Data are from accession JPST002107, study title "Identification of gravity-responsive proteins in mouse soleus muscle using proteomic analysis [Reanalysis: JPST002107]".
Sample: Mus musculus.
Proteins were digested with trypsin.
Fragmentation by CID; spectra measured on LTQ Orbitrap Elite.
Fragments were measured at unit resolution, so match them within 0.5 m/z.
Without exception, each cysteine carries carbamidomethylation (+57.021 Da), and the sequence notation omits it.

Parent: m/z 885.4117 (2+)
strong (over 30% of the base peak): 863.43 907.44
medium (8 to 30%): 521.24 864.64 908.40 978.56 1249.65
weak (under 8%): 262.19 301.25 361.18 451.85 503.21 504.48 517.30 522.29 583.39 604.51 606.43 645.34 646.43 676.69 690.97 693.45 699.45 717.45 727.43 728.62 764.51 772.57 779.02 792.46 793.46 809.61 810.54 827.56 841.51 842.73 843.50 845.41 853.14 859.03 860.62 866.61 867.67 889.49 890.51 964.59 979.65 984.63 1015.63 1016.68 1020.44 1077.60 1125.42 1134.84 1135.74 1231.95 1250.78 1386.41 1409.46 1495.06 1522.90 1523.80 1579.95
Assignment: GSSQREFN[Deamidated]GLGDCLTK [0.99]
Modifications: deamidation on N8 | Elemental formula: C72H116N22O28S | Monoisotopic mass: 1768.8050 Da | From protein: ADP/ATP translocase 1 (Slc25a4, P48962) | Species: Mus musculus | Residues whose order the peaks leave open: G1-E6, G11-D12, C13-L14, T15-K16
What each peak is: y4 = 521.24, y4 13C = 522.29, b6 = 645.34, b6 13C = 646.43, y6 = 693.45, a7 = 764.51, b7 = 792.46, b7 13C = 793.46, y8 = 863.43, b8-H2O = 889.49, b8-NH3 = 890.51, b8 = 907.44, b8 13C = 908.40, b9 = 964.59, y9 = 978.56, y9 13C = 979.65, b10 = 1077.60, b12 = 1249.65, b12 13C = 1250.78, b14 = 1522.90, b14 13C = 1523.80